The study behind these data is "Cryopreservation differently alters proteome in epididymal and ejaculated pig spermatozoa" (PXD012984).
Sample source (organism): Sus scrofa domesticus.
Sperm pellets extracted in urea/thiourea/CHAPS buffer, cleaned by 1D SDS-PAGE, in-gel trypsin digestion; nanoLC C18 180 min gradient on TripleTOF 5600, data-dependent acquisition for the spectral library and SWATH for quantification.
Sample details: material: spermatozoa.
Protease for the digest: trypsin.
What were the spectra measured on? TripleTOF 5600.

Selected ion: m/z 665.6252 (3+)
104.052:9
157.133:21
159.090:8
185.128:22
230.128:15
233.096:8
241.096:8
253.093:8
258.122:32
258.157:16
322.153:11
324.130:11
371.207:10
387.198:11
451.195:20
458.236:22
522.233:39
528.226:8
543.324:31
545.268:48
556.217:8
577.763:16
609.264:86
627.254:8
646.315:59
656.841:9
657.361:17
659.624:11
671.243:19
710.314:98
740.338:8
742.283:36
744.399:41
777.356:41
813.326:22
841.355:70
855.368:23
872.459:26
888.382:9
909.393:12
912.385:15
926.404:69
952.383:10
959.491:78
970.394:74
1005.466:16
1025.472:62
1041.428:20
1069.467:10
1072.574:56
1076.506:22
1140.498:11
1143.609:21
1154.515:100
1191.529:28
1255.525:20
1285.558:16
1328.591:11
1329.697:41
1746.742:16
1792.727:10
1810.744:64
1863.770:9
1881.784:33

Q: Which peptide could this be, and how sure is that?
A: IASEMAHDAVEMTSAEM(+15.99)R
Conf.: very high
Next best: n/a

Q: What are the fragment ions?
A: 104.052 imm(M) | 157.133 a2 | 185.128 b2 | 233.096 int. MT | 253.093 int. HD | 258.157 y2-CH4SO | 322.153 y2 | 324.130 int. AHD | 387.198 y3-CH4SO | 451.195 y3 | 458.236 y4-CH4SO | 522.233 y4 | 545.268 y5-CH4SO | 577.763 b11(2+) | 609.264 y5 | 646.315 y6-CH4SO | 659.624 p-H2O(3+) | 710.314 y6 | 740.338 b7 | 777.356 y7-CH4SO | 841.355 y7 | 855.368 b8 | 926.404 b9 | 952.383 y8-H2O | 970.394 y8 | 1005.466 y9-CH4SO | 1025.472 b10 | 1069.467 y9 | 1076.506 y10-CH4SO | 1140.498 y10 | 1154.515 b11 | 1191.529 y11-CH4SO | 1255.525 y11 | 1285.558 b12 | 1328.591 y12-CH4SO | 1746.742 y16-CH4SO | 1792.727 y16-H2O | 1810.744 y16 | 1863.770 y17-H2O | 1881.784 y17

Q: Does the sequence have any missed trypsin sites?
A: No missed cleavages.

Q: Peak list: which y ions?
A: y2, y3, y4, y5, y6, y7, y8, y9, y10, y11, y16 and y17.